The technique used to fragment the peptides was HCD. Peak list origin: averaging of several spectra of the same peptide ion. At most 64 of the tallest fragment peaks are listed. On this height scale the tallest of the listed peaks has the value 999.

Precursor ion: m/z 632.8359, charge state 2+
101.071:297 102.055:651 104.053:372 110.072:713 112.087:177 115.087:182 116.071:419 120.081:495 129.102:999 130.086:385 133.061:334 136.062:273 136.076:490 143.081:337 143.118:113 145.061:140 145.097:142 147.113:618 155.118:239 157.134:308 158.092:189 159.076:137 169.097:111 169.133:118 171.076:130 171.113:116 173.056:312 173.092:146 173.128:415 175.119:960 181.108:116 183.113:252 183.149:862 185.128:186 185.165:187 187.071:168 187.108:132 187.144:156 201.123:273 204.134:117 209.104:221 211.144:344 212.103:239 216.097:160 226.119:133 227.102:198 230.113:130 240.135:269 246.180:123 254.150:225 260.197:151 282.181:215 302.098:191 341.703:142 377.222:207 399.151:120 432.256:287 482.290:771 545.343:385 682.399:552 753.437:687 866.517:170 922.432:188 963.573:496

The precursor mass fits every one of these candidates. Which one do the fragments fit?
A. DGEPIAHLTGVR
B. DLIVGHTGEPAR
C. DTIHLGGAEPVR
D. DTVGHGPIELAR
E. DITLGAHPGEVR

DGEPIAHLTGVR, candidate A.

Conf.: 99%
Peaks accounted for: 175.119 [y1] | 432.256 [y4] | 545.343 [y5] | 682.399 [y6] | 341.703 [y6^2] | 753.437 [y7] | 377.222 [y7^2] | 866.517 [y8] | 963.573 [y9] | 482.290 [y9^2] | 173.056 [b2] | 302.098 [b3] | 399.151 [b4] | 158.092 [y1-NH3] | 145.061 [a2] | 282.181 [PIA internal] | 102.055 [E immonium] | 110.072 [H immonium] | 112.087 [R-NH3 immonium]